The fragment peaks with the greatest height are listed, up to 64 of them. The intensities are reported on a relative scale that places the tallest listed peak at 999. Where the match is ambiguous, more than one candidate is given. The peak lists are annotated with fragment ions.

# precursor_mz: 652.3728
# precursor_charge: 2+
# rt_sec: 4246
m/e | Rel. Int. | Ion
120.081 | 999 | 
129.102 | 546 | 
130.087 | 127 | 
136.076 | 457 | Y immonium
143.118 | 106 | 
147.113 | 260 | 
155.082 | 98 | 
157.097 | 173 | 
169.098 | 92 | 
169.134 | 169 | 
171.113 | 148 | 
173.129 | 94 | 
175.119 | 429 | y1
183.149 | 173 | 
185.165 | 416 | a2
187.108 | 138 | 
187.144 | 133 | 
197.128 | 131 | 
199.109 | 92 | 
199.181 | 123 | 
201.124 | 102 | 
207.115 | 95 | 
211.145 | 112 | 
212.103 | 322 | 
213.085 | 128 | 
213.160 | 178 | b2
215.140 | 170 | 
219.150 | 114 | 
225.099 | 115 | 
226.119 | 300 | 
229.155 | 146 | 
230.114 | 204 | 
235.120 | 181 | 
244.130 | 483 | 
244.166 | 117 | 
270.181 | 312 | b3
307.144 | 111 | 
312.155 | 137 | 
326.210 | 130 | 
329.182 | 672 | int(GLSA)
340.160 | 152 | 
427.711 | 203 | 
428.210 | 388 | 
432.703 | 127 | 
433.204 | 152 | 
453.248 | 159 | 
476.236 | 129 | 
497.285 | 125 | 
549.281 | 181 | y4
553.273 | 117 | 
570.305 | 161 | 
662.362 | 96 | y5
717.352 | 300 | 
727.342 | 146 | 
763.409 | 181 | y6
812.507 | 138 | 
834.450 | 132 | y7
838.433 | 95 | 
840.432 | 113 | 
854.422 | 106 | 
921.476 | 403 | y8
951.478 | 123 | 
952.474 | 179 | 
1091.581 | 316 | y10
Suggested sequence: LVGLSATLPNYR
Assignment confidence: secure, 99%
PTMs: none
Molecular formula: C59H98N16O17
Error: +1.1 ppm
Bond coverage: 8 of 11
Measured neutral mass: 1302.731 Da
Residues whose order the peaks leave open: L1-V2, P9-Y11

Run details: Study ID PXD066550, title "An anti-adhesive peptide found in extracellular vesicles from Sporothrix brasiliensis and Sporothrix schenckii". Sample organism: Sporothrix sp. EVs lyophilized, bead-lysed in 8 M urea, reduced (DTT), alkylated (iodoacetamide), trypsin-digested, stage-tip desalted; nanoLC C18 90-min gradient on Orbitrap Exploris 480, DDA with HCD. Proteolysis was carried out with trypsin. The instrument in this experiment was Orbitrap Exploris 480; ions were fragmented by HCD.